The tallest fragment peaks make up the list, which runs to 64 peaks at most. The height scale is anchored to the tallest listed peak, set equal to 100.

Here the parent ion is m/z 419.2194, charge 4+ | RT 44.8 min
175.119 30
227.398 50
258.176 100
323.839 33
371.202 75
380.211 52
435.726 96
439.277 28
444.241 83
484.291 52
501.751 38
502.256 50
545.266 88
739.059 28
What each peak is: y1 +R at 175.119, y4(2+) +AIR at 258.176, y6(2+) +ED at 380.211, y7(2+) +Q at 444.241, y8(2+) +D at 501.751, y9(2+) +S at 545.266, b3 +VRD at 371.202, b4 +L at 484.291, y7-NH3(2+) at 435.726
Candidate sequences:
1) VRDLTSDQEDAIRR [near certain, 99%]
PTMs: none
Matched intensity: 76%
Cleavages seen: 8 of 13
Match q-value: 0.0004
Precursor neutral mass: 1672.848 Da
Residues the ladder does not order: V1-D3, E9-D10, A11-R13

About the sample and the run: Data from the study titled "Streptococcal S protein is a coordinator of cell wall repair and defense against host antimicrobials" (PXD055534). Organism(s): Streptococcus pneumoniae D39. Proteolytic enzyme: trypsin. Measured on Orbitrap Exploris 480.